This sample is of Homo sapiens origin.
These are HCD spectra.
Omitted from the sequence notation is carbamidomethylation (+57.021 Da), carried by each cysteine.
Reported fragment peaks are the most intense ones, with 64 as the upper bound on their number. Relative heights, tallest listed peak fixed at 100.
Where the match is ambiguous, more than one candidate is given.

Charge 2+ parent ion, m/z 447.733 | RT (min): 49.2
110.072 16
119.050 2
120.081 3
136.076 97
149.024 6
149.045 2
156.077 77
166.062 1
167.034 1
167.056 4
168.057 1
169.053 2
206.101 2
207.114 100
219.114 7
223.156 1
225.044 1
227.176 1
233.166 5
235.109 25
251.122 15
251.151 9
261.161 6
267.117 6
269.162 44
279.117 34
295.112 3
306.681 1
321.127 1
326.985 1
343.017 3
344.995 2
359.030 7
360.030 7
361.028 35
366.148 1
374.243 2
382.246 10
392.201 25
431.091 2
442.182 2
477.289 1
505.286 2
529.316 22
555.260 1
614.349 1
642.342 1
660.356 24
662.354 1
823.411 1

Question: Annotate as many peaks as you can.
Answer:
imm H	110.072
imm F	120.081
imm Y	136.076
y_1	156.077
a_2	207.114
internal-IL	227.176
internal-FI-28	233.166
b_2	235.109
internal-MF-28	251.122
y_2-18	251.151
internal-FI	261.161
internal-YM-28	267.117
y_2	269.162
internal-MF	279.117
internal-YM	295.112
b_3	366.148
internal-FIL	374.243
y_3	382.246
internal-MFI	392.201
internal-YMF	442.182
internal-MFIL	505.286
y_4	529.316
y_5	660.356

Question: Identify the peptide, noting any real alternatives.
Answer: {"AYMFILH": "secure"}

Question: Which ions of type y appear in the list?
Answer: y1, y2, y3, y4 and y5.

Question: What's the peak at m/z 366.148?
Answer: The annotation at m/z 366.148 is b_3, which stands for the first 3 residues (AYM), charge 1+.

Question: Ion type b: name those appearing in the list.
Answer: b2 and b3.